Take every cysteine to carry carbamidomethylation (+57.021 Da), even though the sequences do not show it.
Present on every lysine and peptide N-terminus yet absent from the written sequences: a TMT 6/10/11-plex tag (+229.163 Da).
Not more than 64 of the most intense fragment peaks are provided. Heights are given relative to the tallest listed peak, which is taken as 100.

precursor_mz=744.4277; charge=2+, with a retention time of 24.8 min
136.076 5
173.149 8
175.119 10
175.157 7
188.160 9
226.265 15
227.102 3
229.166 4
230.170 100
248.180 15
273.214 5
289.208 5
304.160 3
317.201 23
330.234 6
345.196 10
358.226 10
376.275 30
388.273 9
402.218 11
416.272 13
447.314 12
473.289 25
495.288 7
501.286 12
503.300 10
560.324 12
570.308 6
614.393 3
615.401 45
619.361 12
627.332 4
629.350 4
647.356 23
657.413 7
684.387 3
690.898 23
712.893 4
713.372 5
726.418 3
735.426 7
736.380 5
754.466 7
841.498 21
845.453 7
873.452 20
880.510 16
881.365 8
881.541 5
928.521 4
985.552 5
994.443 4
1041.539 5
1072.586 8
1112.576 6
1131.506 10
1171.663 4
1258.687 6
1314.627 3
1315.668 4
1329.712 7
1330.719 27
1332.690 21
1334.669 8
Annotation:
| m/z | ion |
|---|---|
| 230.17 | tag ion |
| 289.21 | a1+ |
| 317.20 | b1+ |
| 376.28 | y1+ |
| 388.27 | a2+ |
| 416.27 | b2+ |
| 447.31 | y2+ |
| 503.30 | b3+ |
| 560.32 | b4+ |
| 615.40 | y4+ |
| 619.36 | a5+ |
| 629.35 | b5-H2O+ |
| 647.36 | b5+ |
| 735.43 | prec-H2O++ |
| 841.50 | y6+ |
| 845.45 | a7+ |
| 873.45 | b7+ |
| 928.52 | y7+ |
| 985.55 | y8+ |
| 1041.54 | b9+ |
| 1072.59 | y9+ |
| 1112.58 | b10+ |
| 1171.66 | y10+ |
Ranking:
1. SVSGSPEPAAK, probability 99%
Elemental formula: C59[13C]8H112N14[15N]2O21
Calculated mass: 1486.8397 Da
Error: +0.8 ppm
Source protein: Serine/arginine repetitive matrix protein 1 (SRRM1, Q8IYB3)
Position in protein: 752-762
Species: Homo sapiens
Order not fixed by the main ion series: P6-E7, P8-A9

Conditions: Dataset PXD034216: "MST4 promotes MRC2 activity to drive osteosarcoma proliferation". The sample was taken from Homo sapiens. Conditions of this sample: strain: SaOS-2; material: osteosarcoma cells; tmt mix: MST4 overexpression and empty vector control, three replicates each. Proteins were subjected to digestion with trypsin. Precursors were fragmented using HCD; instrument: Orbitrap Fusion.